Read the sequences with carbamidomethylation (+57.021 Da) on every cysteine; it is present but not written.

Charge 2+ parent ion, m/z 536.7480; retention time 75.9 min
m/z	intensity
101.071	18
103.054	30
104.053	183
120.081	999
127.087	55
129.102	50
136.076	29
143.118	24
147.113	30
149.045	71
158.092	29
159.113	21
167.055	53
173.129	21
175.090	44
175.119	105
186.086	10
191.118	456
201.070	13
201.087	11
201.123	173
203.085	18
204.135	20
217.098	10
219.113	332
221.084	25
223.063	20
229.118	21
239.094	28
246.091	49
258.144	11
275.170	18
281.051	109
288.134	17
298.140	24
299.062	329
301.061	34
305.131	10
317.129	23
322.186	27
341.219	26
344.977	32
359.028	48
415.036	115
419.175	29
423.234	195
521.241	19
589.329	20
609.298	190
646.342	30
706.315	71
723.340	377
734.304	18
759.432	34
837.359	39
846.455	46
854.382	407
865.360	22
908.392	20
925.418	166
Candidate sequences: {"FAMNADTFR": "very strong, 99%"}
PTMs: none | Formula: C47H69N13O14S | Calculated monoisotopic mass: 1071.4808 Da | Mass error: +0.6 ppm | Intensity explained: 69% | Bonds covered: 7 of 8 | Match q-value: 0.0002 | Precursor neutral mass: 1071.481 Da
Identified fragments:
- 175.119: y1
- 322.186: y2
- 423.234: y3
- 609.298: y5
- 723.340: y6
- 854.382: y7
- 925.418: y8
- 219.113: b2
- 158.092: y1-NH3
- 706.315: y6-NH3
- 837.359: y7-NH3
- 908.392: y8-NH3
- 191.118: a2
- 175.090: internal AM-CO
- 186.086: internal NA
- 203.085: internal AM
- 246.091: internal MN
- 317.129: internal AMN
- 104.053: immonium M
- 120.081: immonium F

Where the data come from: Proteolysis was carried out with trypsin. Setup: Q Exactive HF, HCD.